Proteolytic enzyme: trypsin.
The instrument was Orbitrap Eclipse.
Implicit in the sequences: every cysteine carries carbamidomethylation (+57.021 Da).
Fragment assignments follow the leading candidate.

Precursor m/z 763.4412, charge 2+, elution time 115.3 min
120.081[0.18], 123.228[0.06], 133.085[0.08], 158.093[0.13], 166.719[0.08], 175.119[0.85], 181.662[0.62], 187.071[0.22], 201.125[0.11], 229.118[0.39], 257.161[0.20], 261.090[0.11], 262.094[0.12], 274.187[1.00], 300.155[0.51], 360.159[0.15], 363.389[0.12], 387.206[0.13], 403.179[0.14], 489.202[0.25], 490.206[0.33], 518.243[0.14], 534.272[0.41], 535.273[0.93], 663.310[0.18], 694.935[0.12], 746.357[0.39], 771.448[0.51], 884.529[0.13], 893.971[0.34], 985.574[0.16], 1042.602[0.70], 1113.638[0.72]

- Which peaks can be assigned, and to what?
  158.093 -> y1-17, 175.119 -> y1, 187.071 -> b2, 300.155 -> b3, 771.448 -> y6, 884.529 -> y7, 985.574 -> y8, 1042.602 -> y9, 1113.638 -> y10

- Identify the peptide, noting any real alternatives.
  DALLAGTLPLLWSR (firm)

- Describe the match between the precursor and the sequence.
  Error +0.9 ppm vs. calculated m/z 763.4405.